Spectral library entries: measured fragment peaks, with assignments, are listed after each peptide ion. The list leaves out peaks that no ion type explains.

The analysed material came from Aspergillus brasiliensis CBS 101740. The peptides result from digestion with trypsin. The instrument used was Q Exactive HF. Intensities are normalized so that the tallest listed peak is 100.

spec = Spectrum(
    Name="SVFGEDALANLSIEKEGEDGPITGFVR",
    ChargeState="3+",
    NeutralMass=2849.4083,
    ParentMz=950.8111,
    data=[(205.097, 22, "FG internal"), (334.137, 24, "FGE internal"), (449.165, 22, "FGED internal"), (579.319, 24, "y5"), (702.853, 29, "y13^2"), (767.378, 19, "y14^2"), (789.471, 17, "y7"), (846.485, 100, "y8"), (867.439, 27, "y16^2"), (961.502, 29, "y9"), (1016.527, 36, "y19^2"), (1073.055, 42, "y20^2"), (1108.563, 25, "y21^2"), (1147.561, 41, "y11"), (1166.093, 32, "y22^2"), (1259.106, 41, "y24^2"), (1276.613, 34, "y12"), (1332.650, 34, "y25^2"), (1404.688, 25, "y13"), (1533.756, 33, "y14"), (1733.871, 26, "y16")]
)
Match confidence: 0.99

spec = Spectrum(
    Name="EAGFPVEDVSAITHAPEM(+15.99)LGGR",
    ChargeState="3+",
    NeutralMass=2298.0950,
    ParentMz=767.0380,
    data=[(169.133, 80, "PV-28 internal"), (173.092, 32, "a2"), (175.120, 13, "y1"), (183.076, 66, "b2-18"), (197.128, 46, "PV internal"), (201.086, 28, "b2"), (240.096, 18, "b3-18"), (258.108, 68, "b3"), (289.165, 14, "y3"), (326.169, 27, "PVE internal"), (387.164, 11, "b4-18"), (441.198, 51, "PVED internal"), (540.263, 23, "PVEDV internal"), (678.344, 21, "y13^2"), (727.873, 14, "y14^2"), (775.382, 86, "y7"), (785.387, 20, "y15^2"), (785.888, 22, "y15^2 13C"), (811.407, 12, "b16^2"), (817.910, 24, "y16-64^2"), (846.406, 39, "y8"), (849.913, 43, "y16^2"), (899.436, 25, "y17^2"), (915.974, 70, "y18-64^2"), (947.971, 100, "y18^2"), (983.467, 40, "y9"), (1084.523, 57, "y10"), (1197.594, 17, "y11"), (1291.672, 25, "y13-64"), (1355.653, 19, "y13")]
)
Match confidence: 0.99